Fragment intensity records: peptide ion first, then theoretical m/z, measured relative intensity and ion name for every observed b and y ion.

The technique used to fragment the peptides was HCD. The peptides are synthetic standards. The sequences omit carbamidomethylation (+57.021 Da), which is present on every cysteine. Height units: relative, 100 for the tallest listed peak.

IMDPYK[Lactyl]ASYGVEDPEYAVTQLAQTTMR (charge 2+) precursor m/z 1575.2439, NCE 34
175.1190 21 y1
360.1588 16 b3
407.2071 7 y3
508.2548 18 y4
636.3134 24 y5
707.3505 27 y6
820.4346 15 y7
891.4280 15 b7
948.4931 15 y8
1049.5408 49 y9
1148.6093 27 y10
1219.6464 34 y11
1382.7097 12 y12
1608.8051 100 y14
1723.8319 27 y15
1852.8745 20 y16

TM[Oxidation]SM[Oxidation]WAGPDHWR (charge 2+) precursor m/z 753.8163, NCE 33
175.1190 31 y1
249.0903 28 b2
336.1224 18 b3
361.1983 23 y2
483.1578 8 b4
498.2572 67 y3
512.7410 10 y8^2+
629.7747 4 y10^2+
710.3369 31 y5
767.3583 100 y6
838.3954 74 y7
1024.4747 49 y8
1258.5422 13 y10

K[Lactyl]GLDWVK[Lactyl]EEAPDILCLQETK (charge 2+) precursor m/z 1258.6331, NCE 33
147.1128 15 y1
248.1605 20 y2
258.1448 44 b2
371.2289 84 b3
377.2031 18 y3
486.2558 100 b4
505.2617 36 y4
618.3457 52 y5
672.3351 45 b5
771.4036 45 b6
971.5197 16 b7
1100.5623 15 b8
1229.6049 11 b9
1300.6420 19 b10

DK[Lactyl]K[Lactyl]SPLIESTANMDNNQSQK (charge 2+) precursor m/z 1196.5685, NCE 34
147.1128 25 y1
316.1503 57 b2
362.2034 30 y3
516.2664 100 b3
603.2985 34 b4
604.3049 24 y5
718.3478 55 y6
833.3748 42 y7
1078.4583 39 y9
1149.4954 33 y10
1337.5751 39 y12
1466.6176 30 y13
1579.7017 23 y14

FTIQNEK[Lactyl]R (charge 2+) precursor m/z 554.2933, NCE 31
175.1190 29 y1
249.1234 49 b2
373.6932 12 y5^2+
375.2350 23 y2
430.2352 11 y6^2+
480.7591 1 y7^2+
490.2660 6 b4
504.2776 19 y3
604.3090 1 b5
618.3206 77 y4
733.3515 1 b6
746.3792 100 y5
859.4632 76 y6
960.5109 23 y7